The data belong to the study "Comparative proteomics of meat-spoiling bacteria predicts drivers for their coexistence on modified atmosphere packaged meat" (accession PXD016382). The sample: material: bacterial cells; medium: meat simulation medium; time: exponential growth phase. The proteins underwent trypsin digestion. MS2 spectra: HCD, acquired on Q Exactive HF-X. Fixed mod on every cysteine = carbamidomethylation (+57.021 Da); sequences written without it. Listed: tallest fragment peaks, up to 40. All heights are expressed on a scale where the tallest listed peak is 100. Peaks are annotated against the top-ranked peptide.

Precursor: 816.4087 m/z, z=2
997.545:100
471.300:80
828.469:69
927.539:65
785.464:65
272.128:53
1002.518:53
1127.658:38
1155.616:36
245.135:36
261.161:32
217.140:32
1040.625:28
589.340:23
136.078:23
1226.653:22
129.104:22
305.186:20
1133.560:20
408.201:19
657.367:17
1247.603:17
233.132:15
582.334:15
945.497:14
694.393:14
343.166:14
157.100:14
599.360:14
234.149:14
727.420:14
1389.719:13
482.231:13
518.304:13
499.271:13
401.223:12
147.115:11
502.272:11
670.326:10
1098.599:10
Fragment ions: y1+ +K at 147.115, y2+ +S at 234.149, y3+ +A at 305.186, y5+ +NV at 518.304, y6+ +A at 589.340, y8+ +PV at 785.464, y9+ +C at 945.497, y10+ +G at 1002.518, y11+ +M at 1133.560, y12+ +N at 1247.603, b2+ +GV at 157.100, b3+ +D at 272.128, b5-NH3+ at 482.231, a2+ at 129.104
Possible peptides: {"GVDLNMGCPVANVASK": 0.99}
Calculated monoisotopic mass: 1630.7807 Da; Precursor mass error: +13.6 ppm; Share of listed intensity explained: 32%; From protein: tRNA-dihydrouridine synthase (dusC, A0A1D2KS62); Residues: 100-115; Organism: Brochothrix thermosphacta; Precursor neutral mass: 1630.803 Da
Further peaks fit a co-eluting peptide: STGPYSLVTQQPLGGK/2 at m/z 816.94, with y3+ at 261.161, b4+ at 343.166, y5+ at 471.300, y6+ at 599.360, y7+ at 727.420, y8+ at 828.469, y9+ at 927.539, y10+ at 1040.625, y11+ at 1127.658